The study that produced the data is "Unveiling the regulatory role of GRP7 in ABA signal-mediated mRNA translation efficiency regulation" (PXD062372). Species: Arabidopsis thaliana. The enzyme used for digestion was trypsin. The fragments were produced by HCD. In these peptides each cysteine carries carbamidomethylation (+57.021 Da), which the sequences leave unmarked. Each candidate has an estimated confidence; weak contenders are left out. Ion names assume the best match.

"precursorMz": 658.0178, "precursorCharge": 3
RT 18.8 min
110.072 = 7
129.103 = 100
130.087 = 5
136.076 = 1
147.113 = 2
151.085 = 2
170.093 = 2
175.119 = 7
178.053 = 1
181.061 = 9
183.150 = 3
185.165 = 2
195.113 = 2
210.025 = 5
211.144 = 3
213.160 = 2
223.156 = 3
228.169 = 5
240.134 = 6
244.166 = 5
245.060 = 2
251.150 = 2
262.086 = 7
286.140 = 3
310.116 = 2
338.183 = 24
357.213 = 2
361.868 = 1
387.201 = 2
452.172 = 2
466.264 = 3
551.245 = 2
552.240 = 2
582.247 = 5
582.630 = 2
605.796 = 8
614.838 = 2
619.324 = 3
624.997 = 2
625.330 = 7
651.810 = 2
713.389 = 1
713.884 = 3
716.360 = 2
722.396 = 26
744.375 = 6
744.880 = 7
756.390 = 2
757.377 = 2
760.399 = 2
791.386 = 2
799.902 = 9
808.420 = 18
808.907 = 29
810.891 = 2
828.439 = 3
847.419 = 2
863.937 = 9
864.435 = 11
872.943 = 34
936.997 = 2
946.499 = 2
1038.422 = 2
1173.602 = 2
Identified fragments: {"y1-H2O": 129.103, "y15 2+": 872.943, "y14 2+": 808.420, "y15-NH3 2+": 864.435, "y15-H2O 2+": 863.937, "y14-NH3 2+": 799.902, "H immonium": 110.072, "y1-NH3": 130.087, "b2": 228.169, "b2-NH3": 211.144, "y16 3+": 624.997, "b3": 357.213, "y16 2+": 936.997, "b5": 551.245, "y1": 147.113, "internal KEGD[Cation:Na]": 452.172}
Peptide call: VKEGDHIIIGQCRPLSK with a sodium ion in place of a proton (+21.982 Da); the site is not settled
Confidence: very low, 20%
Runners-up: VKEGDHLIIGQCRPLSK and a sodium ion in place of a proton (+21.982 Da), position not fixed by the fragments, very low, 20%
The I/L forms fit the peaks equally well.
Precursor neutral mass: 1971.032 Da